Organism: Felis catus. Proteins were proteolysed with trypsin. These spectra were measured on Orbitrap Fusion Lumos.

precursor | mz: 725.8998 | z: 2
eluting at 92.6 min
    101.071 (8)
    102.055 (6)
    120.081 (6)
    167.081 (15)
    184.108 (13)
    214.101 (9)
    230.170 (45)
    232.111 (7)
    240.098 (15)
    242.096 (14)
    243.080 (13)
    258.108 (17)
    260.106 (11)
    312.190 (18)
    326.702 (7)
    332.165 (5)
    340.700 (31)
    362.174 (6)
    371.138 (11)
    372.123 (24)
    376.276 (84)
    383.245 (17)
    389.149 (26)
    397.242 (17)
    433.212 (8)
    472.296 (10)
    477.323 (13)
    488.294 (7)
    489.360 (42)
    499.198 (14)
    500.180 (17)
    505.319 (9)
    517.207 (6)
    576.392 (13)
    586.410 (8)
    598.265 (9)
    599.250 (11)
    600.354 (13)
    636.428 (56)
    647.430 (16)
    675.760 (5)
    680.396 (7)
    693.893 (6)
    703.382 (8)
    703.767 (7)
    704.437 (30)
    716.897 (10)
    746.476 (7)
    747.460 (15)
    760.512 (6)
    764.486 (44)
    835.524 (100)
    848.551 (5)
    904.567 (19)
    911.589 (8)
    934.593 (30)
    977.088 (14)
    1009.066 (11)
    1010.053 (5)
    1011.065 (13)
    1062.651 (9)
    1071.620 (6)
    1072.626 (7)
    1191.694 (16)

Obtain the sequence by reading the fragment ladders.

From precursor m/z 725.8998 and charge 2+, the neutral mass comes to 1449.785 Da.

y ladder (C-terminus first), start = water + proton (19.018):
y1 376.276: +357.258 = K(+229.16)
y2 489.360: +113.084 = L/I
y3 636.428: +147.068 = F
y4 764.486: +128.058 = Q
y5 835.524: +71.038 = A
y6 934.593: +99.069 = V
y7 1062.651: +128.058 = Q
y8 1191.694: +129.043 = E
Last y ion to MH+: 259.10 = possibly C(+57.02) + V, or M + Q

b ions in order from the N-terminus, measured from a proton (1.007):
b2 260.106: +259.099 = possibly C(+57.02) + V, or M + Q
b3 389.149: +129.043 = E
b4 517.207: +128.058 = Q

Reading, N- to C-terminus: <gap 259.099>EQVAQFLK[TMT6plex] (unresolved stretches are given as masses). L is written for L/I.

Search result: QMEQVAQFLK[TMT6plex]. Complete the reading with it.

259.099 = QM (calculated 259.099)
Calculated mass 1449.785 Da; observed 1449.785 Da.

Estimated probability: 99%
Identified fragments: a1 (101.07), imm(E) (102.06), imm(F) (120.08), cleaved tag (230.17), a2 (232.11), internal-EQ-H2O (240.10), b2-H2O (242.10), b2-NH3 (243.08), internal-EQ (258.11), b2 (260.11), b3-H2O (371.14), b3-NH3 (372.12), y1 (376.28), b3 (389.15), y2 (489.36), b4-H2O (499.20), b4-NH3 (500.18), b4 (517.21), b5-H2O (598.27), b5-NH3 (599.25), y3 (636.43), precursor-H2O 2+ (716.90), y4-H2O (746.48), y4-NH3 (747.46), y4 (764.49), y5 (835.52), y6 (934.59), y7 (1062.65), y8 (1191.69)